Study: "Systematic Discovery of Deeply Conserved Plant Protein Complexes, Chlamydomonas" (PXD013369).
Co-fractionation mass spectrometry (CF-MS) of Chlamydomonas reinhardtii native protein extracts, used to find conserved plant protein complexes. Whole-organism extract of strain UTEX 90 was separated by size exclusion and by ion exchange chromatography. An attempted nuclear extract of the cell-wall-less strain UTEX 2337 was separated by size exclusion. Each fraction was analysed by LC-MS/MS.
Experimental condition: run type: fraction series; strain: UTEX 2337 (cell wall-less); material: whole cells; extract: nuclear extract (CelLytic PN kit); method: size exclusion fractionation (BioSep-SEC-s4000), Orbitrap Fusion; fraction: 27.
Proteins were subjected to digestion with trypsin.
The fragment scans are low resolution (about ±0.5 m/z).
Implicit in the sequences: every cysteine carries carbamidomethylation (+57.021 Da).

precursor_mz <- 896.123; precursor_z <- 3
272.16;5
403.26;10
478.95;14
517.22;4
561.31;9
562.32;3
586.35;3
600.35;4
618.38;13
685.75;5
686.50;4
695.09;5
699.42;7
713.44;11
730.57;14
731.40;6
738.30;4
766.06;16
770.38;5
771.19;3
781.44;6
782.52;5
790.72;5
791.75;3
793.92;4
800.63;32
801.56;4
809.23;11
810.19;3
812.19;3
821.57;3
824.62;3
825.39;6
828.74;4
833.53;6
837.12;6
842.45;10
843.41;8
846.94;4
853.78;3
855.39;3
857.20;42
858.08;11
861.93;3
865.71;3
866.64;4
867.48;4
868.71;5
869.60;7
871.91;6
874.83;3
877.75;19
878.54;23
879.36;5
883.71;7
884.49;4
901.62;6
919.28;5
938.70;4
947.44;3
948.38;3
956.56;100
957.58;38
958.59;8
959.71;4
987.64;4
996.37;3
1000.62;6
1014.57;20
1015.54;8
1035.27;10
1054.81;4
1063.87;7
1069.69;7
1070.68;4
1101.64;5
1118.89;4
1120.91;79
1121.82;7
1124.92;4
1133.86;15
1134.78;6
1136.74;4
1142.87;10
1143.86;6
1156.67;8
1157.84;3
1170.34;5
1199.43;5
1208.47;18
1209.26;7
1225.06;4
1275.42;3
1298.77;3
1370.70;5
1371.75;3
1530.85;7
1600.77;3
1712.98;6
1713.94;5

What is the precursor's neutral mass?
It is 2685.347 Da, since (m/z − 1.00728) × 3 gives that value.

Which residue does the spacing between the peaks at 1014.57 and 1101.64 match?
The peaks are 87.07 apart, matching serine (S) with residue mass 87.03.

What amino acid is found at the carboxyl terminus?
R, arginine.

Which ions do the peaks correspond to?
272.16 [y2 +PR]; 403.26 [y3 +M]; 561.31 [y5 +SA]; 618.38 [y6 +G]; 956.56 [y9 +PQL]; 478.95 [y9^2+]; 1069.69 [y10 +L]; 1156.67 [y11 +S]; 1298.77 [y13 +AA]; 837.12 [y17^2+]; 987.64 [y20^2+ +GMI]; 713.44 [b7]; 770.38 [b8 +G]; 1014.57 [b10 +MI]; 1101.64 [b11 +S]; 730.57 [b15^2+]; 1530.85 [b16 +A]; 766.06 [b16^2+]; 809.23 [b17^2+ +S]; 1142.87 [b24^2+]; 842.45 [y8-NH3]; 1370.70 [b14-H2O]; 1600.77 [b17-NH3]; 800.63 [b17-H2O^2+]; 857.20 [b18-H2O^2+]; 1133.86 [b24-H2O^2+]; 1035.27 [b21^2+ or y21-H2O^2+]; 1208.47 [b25^2+ or y24^2+]; 562.32 [y5 13C]; 771.19 [b8 13C]; 957.58 [y9 13C]; 1015.54 [b10 13C]; 1070.68 [y10 13C]; 1157.84 [y11 13C]

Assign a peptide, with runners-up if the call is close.
1. AQAEAELGMISSSIAASLPQLGSAMPR | 99%

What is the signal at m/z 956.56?
The ion observed at m/z 956.56 is y9. It represents the last 9 residues (PQLGSAMPR), charge 1+.

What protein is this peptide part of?
MI domain-containing protein (CHLRE_12g529950v5, A0A2K3D4R1), residues 321 to 347.

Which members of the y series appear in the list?
y2, y3, y5, y6, y9, y10, y11, y13, y17 and y20.

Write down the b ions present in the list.
b7, b8, b10, b11, b15, b16, b17 and b24.